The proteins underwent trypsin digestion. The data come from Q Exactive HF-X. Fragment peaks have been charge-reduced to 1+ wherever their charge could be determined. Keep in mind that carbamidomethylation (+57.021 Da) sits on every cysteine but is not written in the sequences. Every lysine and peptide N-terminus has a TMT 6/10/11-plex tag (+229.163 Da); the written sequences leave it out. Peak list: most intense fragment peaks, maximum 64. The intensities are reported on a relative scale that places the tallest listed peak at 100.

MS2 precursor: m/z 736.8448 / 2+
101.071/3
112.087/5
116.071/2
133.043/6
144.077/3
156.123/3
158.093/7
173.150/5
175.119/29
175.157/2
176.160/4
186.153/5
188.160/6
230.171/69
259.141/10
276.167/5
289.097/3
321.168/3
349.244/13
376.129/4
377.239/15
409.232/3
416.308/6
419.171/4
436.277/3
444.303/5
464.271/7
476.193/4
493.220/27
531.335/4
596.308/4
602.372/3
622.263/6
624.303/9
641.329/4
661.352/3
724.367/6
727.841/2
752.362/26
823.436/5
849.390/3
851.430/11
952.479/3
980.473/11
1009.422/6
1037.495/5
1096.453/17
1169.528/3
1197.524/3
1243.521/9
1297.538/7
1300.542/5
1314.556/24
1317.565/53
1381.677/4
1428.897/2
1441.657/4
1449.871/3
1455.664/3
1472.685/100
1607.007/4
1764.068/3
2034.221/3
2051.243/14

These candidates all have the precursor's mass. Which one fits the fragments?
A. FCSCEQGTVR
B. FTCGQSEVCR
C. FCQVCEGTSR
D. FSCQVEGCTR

FSCQVEGCTR (D). Matched ions (b and y): 5 for A, 3 for B, 3 for C and 15 for D.

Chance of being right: 0.99
Marked peaks: immonium Q 101.071, immonium R-17 112.087, immonium C(cam) 133.043, y1-17 158.093, y1 175.119, tag ion 230.171, y2-17 259.141, y2 276.167, a1 349.244, internal-SCQ 376.129, b1 377.239, y3-17 419.171, a2 436.277, b2 464.271, y4-17 476.193, y4 493.220, a3 596.308, y5 622.263, b3 624.303, a4 724.367, prec-18^2+ 727.841, b4 752.362, a5 823.436, y7 849.390, b5 851.430, a6 952.479, b6 980.473, y8 1009.422, b7 1037.495, y9 1096.453, a8 1169.528, b8 1197.524, prec 1472.685